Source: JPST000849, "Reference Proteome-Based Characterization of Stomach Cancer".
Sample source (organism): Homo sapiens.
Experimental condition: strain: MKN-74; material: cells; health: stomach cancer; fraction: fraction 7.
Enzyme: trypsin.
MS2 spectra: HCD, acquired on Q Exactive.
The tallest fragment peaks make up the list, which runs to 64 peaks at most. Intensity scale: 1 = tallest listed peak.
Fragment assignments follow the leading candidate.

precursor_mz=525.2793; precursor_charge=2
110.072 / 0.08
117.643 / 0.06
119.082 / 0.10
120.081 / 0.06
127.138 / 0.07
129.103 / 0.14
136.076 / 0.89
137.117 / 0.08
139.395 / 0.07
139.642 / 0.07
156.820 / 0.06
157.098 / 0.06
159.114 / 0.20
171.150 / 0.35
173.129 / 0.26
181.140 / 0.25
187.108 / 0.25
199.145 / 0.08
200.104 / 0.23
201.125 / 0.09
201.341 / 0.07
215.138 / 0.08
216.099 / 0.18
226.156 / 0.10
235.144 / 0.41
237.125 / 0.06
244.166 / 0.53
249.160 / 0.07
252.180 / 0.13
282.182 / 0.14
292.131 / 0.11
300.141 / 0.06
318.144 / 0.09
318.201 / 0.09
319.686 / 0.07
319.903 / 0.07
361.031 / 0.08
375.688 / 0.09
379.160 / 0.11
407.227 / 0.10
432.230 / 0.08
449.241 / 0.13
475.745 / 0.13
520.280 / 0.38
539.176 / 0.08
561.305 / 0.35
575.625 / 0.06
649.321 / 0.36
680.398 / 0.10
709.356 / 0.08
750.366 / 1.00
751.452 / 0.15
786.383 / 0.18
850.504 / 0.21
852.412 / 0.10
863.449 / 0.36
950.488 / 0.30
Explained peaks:
  110.072 imm(H)
  159.114 a2
  181.140 y1
  187.108 b2
  282.182 b3-H2O
  318.201 y2
  375.688 y6++
  432.230 y7++
  449.241 y3
  475.745 y8++
  520.280 y4
  649.321 y5
  750.366 y6
  863.449 y7
  950.488 y8
Possible sequences:
1) VSITEAMHR[Label:13C(6)] [0.99]
Monoisotopic mass: 1048.5431 Da; Bonds covered: 8 of 8; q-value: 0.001; From protein: Plectin (PLEC, Q15149); Stretches of unproven order: none